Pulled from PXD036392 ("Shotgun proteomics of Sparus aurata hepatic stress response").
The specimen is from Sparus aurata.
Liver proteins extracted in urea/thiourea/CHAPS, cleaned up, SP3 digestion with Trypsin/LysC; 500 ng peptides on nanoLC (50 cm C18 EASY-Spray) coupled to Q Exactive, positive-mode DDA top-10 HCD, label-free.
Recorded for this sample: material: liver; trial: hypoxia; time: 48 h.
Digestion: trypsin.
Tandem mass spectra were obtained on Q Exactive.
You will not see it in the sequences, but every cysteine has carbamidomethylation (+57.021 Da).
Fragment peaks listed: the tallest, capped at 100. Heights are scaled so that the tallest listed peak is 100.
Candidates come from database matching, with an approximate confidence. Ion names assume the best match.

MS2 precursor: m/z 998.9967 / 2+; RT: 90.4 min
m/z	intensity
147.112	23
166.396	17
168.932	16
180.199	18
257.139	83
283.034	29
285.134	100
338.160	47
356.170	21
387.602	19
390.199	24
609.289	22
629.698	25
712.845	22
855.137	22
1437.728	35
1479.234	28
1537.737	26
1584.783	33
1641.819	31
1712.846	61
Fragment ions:
y1+ 147.112
y14+ 1437.728
y15+ 1584.783
y16+ 1641.819
y17+ 1712.846
b2+ 285.134
b3+ 356.170
b12++ 609.289
b3-H2O+ 338.160
a2+ 257.139
Candidates, best first:
#1 HFAGFGNISTNAAIIANEK with a sodium ion in place of a proton (+21.982 Da); the site is not settled [40%]